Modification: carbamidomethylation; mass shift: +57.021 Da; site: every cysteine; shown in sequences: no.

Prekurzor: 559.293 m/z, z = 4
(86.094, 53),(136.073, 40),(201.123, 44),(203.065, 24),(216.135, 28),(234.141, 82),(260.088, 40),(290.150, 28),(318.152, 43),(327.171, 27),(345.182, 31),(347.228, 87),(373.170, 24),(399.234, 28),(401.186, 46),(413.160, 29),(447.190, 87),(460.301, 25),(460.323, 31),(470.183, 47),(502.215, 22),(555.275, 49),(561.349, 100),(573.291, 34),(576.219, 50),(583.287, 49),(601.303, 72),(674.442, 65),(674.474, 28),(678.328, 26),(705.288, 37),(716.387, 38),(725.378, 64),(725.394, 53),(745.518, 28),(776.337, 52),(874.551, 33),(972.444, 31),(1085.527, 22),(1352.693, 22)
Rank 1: EVSDGIIAPGYEEEALTILSK - 90%
Share of listed intensity explained: 42% | Bond coverage: 6 of 20 | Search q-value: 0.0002 | Protein: Bifunctional purine biosynthesis protein ATIC (ATIC, P31939) | Taxon: Homo sapiens | Observed mass: 2233.143 Da | Order not fixed by the main ion series: E1-A8, G10-A15, T17-I18, S20-K21
Fragment annotation:
(86.094, 53) imm(L/I),(136.073, 40) imm(Y),(201.123, 44) a2,(203.065, 24) n/a,(216.135, 28) y2-H2O,(234.141, 82) y2,(260.088, 40) internal-SDG,(290.150, 28) n/a,(318.152, 43) n/a,(327.171, 27) n/a,(345.182, 31) n/a,(347.228, 87) y3,(373.170, 24) internal-SDGI,(399.234, 28) n/a,(401.186, 46) n/a,(413.160, 29) b4-H2O,(447.190, 87) n/a,(460.301, 25) n/a,(460.323, 31) n/a,(470.183, 47) b5-H2O,(502.215, 22) n/a,(555.275, 49) n/a,(561.349, 100) y5,(573.291, 34) n/a,(576.219, 50) n/a,(583.287, 49) n/a,(601.303, 72) n/a,(674.442, 65) y6,(674.474, 28) n/a,(678.328, 26) n/a,(705.288, 37) n/a,(716.387, 38) n/a,(725.378, 64) y13++,(725.394, 53) n/a,(745.518, 28) n/a,(776.337, 52) n/a,(874.551, 33) n/a,(972.444, 31) n/a,(1085.527, 22) n/a,(1352.693, 22) y12

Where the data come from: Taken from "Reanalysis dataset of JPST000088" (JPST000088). Species of origin: Homo sapiens. Human dermal fibroblast proteome digested, analysed without prefractionation on a two-meter-long monolithic silica C18 capillary column coupled to a TripleTOF 5600; searched with ProteinPilot, X!Tandem and Comet at 1% FDR. The protease here was trypsin. Measured on TripleTOF 5600.